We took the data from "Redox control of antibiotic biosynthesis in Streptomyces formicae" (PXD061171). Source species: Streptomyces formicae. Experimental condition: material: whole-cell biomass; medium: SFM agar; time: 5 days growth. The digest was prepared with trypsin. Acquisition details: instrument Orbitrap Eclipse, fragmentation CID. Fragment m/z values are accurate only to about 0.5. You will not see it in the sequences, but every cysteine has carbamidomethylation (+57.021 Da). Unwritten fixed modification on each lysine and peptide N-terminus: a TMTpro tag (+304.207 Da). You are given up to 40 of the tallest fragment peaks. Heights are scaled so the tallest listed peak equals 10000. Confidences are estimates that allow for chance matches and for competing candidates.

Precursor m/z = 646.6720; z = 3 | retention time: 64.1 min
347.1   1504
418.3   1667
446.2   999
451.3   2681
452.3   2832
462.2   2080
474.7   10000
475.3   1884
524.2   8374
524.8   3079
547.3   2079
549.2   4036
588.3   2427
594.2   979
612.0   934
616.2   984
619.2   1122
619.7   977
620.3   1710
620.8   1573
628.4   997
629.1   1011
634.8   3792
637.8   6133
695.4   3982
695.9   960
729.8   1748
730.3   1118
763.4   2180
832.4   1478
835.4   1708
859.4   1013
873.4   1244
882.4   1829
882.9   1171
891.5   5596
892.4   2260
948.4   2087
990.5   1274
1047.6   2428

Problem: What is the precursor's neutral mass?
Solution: 1936.994 Da, i.e. (m/z − 1.00728) × 3.

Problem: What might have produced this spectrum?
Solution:
  QNCQLVQLTSDATR (99%)

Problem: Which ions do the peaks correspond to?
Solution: 347.1: y3, 446.2: y8(2+), 462.2: y4, 474.7: b5(2+), 524.2: b6(2+), 547.3: b2, 549.2: y5, 588.3: b7(2+), 616.2: y11(2+), 695.4: b9(2+), 763.4: y7, 832.4: b12(2+), 835.4: b4, 873.4: b13-H2O(2+) or y8-H2O, 882.4: b13(2+), 891.5: y8, 892.4: y8 isotope, 948.4: b5, 990.5: y9, 1047.6: b6

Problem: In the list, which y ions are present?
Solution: y3, y4, y5, y7, y8, y9 and y11.